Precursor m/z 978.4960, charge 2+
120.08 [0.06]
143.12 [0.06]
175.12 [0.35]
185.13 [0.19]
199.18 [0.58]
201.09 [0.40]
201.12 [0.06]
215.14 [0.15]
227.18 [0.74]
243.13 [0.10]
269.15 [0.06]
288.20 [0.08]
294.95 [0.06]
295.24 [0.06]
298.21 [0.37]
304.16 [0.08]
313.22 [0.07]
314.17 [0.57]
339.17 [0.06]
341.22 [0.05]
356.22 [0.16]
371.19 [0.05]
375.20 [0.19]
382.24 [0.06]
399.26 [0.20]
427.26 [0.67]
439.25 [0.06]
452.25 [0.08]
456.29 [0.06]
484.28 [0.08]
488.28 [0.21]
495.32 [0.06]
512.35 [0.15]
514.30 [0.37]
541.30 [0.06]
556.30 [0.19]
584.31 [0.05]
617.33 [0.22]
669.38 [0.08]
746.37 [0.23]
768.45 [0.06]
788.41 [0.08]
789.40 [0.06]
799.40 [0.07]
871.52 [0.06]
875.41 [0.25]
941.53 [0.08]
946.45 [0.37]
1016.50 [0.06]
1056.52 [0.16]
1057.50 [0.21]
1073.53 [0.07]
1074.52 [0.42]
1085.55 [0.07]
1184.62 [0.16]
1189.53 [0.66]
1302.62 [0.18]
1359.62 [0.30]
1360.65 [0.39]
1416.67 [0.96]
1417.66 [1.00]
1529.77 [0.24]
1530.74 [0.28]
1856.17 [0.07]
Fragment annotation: 175.12: y1, 304.16: y2, 375.20: y3, 488.28: y4, 617.33: y5, 746.37: y6, 875.41: y7, 946.45: y8, 1074.52: y9, 1189.53: y10, 1302.62: y11, 1416.67: y13, 1529.77: y14, 227.18: b2, 298.21: b3, 427.26: b4, 1057.50: y9-NH3, 199.18: a2, 399.26: a4, 185.13: int LA, 201.09: int AE, 215.14: int EL-CO, 243.13: int EL, 314.17: int LAE, 341.22: int LGGI, 371.19: int AELG, 1417.66: y13 isotope
Call: LLAELGGIDQAEEELAER
Estimated confidence: secure, 99%
Mass error: -3.7 ppm
Share of listed intensity explained: 71%
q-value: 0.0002
Species: Mycobacterium tuberculosis
Neutral mass: 1954.977 Da
Order not shown by the fragments: none

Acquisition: Sampled organism(s): Mycobacterium tuberculosis TBR27. Sample details: material: inner membrane domain fraction; medium: Middlebrook 7H9 with OADC. Protease: trypsin. Instrument | Q Exactive.